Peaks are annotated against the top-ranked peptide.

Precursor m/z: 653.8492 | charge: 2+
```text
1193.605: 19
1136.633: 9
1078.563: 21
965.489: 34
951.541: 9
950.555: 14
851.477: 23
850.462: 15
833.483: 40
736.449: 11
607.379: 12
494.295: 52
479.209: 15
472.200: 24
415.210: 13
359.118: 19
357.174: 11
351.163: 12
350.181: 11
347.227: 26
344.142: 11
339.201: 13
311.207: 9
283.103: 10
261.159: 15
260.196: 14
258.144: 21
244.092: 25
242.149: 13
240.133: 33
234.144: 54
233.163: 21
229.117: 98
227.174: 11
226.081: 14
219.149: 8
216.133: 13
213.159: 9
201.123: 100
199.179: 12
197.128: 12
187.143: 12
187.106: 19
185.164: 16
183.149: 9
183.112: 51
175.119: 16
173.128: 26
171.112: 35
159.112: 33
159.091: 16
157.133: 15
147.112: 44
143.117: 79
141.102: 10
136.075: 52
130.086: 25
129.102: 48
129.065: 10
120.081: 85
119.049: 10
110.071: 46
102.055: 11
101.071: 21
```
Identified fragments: y1 at 147.112; y2 at 234.144; y3 at 347.227; y4 at 494.295; y5 at 607.379; y7 at 850.462; y8 at 965.489; y9 at 1078.563; y10 at 1193.605; b2 at 229.117; y1-H2O at 129.102; y1-NH3 at 130.086; y2-H2O at 216.133; a2 at 201.123; int(DLD) at 344.142; int(DQI) at 357.174; int(DDQ) at 359.118; int(LDDQ) at 472.200; imm. Q at 101.071; imm. F at 120.081
Possible sequences:
1. IDLDDQIFLSK | very high
Formula: C59H95N13O20 | Theoretical neutral mass: 1305.6816 Da | Mass error: +1.7 ppm | Backbone bonds with an ion: 9 of 10 | Neutral mass: 1305.684 Da | Order not fixed by the main ion series: D5-Q6

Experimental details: Digestion protease: trypsin. For these measurements the instrument was Q Exactive. Note that fragments of known charge are reported as if singly charged.